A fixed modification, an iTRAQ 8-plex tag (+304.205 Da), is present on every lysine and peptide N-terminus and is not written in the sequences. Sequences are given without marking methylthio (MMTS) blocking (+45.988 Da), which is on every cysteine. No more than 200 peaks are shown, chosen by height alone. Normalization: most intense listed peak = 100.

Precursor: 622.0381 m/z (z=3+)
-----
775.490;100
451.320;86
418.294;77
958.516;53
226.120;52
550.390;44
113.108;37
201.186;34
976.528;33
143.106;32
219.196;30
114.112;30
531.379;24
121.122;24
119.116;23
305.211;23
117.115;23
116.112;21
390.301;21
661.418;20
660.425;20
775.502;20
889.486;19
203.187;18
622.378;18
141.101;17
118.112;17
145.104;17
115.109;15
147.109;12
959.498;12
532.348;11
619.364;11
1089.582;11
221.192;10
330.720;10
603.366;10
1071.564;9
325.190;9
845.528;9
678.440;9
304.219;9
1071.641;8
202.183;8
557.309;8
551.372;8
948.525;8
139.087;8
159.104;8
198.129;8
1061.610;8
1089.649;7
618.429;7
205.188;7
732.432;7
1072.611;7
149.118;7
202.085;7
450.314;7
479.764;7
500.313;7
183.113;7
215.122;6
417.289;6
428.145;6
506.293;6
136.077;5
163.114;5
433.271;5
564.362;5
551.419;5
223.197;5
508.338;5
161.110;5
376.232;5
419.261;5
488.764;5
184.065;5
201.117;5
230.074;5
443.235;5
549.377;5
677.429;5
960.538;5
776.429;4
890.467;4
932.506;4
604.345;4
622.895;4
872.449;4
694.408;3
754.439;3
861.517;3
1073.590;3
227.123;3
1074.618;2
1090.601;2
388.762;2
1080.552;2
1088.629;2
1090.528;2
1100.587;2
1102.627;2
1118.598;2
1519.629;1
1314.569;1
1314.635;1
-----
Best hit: ILEDNSIPQVK
Probability: 0.99
Matched intensity: 50%; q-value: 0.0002; Observed mass: 1863.092 Da; Order not fixed by the main ion series: none
Peak annotations: 113.108 -> reporter, 114.112 -> reporter, 115.109 -> reporter, 116.112 -> reporter, 117.115 -> reporter, 118.112 -> reporter, 119.116 -> reporter, 121.122 -> reporter, 305.211 -> tag ion, 325.190 -> internal PQV, 390.301 -> a1, 418.294 -> b1, 451.320 -> y1, 531.379 -> b2, 550.390 -> y2, 660.425 -> b3, 661.418 -> y3-NH3, 678.440 -> y3, 775.502 -> y4, 872.449 -> b5-NH3, 889.486 -> b5, 948.525 -> a6, 958.516 -> b6-H2O, 959.498 -> b6-NH3, 976.528 -> b6, 1071.641 -> y7-H2O, 1072.611 -> y7-NH3, 1089.649 -> y7

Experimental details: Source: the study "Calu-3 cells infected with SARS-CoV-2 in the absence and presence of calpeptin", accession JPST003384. The specimen is from Homo sapiens. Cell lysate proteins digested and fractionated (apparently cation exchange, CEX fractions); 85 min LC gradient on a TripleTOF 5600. Conditions of this sample: strain: Calu-3; material: cells. Proteolytic enzyme: trypsin. Mass spectrometer used: TripleTOF 5600.